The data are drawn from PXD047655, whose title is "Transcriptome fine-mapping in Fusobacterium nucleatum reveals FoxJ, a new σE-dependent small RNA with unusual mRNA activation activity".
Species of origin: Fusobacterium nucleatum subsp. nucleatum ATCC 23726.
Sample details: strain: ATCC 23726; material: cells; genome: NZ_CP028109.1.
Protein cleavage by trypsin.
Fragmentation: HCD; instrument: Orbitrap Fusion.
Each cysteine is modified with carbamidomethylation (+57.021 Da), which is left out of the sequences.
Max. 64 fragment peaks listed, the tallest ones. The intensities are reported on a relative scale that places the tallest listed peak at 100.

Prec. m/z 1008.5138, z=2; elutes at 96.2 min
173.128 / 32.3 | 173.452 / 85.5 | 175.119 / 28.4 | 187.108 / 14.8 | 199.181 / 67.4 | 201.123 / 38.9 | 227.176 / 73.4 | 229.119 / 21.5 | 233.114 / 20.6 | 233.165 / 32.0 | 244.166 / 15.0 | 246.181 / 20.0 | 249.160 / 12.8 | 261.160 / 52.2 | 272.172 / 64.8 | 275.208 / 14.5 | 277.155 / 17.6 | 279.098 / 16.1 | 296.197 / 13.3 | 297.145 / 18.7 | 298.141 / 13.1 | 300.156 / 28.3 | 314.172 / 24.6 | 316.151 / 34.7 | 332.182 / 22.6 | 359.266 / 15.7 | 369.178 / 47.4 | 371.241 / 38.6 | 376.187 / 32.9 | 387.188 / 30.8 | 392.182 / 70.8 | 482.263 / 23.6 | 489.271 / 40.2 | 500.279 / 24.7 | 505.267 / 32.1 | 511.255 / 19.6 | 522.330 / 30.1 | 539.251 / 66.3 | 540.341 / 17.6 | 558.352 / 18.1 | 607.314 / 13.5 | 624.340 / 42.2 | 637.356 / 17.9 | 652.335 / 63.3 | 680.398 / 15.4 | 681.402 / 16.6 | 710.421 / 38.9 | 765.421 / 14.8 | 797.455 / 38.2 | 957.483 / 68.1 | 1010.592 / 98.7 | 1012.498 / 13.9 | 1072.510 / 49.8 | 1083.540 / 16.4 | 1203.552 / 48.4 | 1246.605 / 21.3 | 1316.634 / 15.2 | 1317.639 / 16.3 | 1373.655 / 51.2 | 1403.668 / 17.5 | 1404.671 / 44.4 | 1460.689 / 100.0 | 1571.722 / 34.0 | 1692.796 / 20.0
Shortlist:
1) LSLDALGTYAESDEYLKK	strong
Precursor error: +1.6 ppm
Explained intensity: 7%
Protein match: Tetratricopeptide repeat protein (HMPREF0397_0477, D5RB92)
What each peak is:
173.13 → a2
201.12 → b2
275.21 → y2
296.20 → b3-H2O
482.26 → b5-H2O
680.40 → y5
1403.67 → y12